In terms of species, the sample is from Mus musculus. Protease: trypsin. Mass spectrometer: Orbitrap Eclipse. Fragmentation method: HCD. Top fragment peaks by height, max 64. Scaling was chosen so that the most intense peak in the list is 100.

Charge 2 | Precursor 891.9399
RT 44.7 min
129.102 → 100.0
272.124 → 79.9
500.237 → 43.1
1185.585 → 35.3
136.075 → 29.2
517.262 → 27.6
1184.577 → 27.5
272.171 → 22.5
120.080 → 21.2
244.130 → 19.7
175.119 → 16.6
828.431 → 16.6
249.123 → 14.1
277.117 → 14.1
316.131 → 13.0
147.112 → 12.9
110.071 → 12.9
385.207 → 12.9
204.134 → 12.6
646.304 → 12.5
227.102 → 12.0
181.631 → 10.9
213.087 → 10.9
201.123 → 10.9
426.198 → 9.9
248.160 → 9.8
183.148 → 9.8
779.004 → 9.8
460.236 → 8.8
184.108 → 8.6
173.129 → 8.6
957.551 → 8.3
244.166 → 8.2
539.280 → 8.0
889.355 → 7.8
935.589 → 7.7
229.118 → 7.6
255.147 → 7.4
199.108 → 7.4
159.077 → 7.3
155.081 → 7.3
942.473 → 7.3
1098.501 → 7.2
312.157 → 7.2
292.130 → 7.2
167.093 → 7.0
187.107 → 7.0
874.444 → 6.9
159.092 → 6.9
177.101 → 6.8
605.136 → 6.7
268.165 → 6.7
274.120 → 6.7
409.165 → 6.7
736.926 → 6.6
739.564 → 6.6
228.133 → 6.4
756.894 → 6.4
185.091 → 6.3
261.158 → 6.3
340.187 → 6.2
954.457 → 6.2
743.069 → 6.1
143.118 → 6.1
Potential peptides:
* [Carbamidomethyl]-VDIDVPDVNIEGPDTK | 0.60
* VD[Carbamidomethyl]IDVPDVNIEGPDTK | 0.10
* something unlisted | 0.30
Measured neutral mass: 1781.865 Da
Fragment ions, assuming the first: a1 129.10, b2 272.12, b4 500.24, y11 isotope 1185.59, y5 517.26, y11 1184.58, a2 244.13, y1 147.11, b3 385.21, y6 646.30, int(PD) 213.09, int(DI-CO) 201.12, int(PDVN) 426.20, y2 248.16, y4 460.24, int(PDVNI) 539.28, int(DI) 229.12, int(GP) 155.08, int(DVP) 312.16, int(NI) 228.13, int(PD-CO) 185.09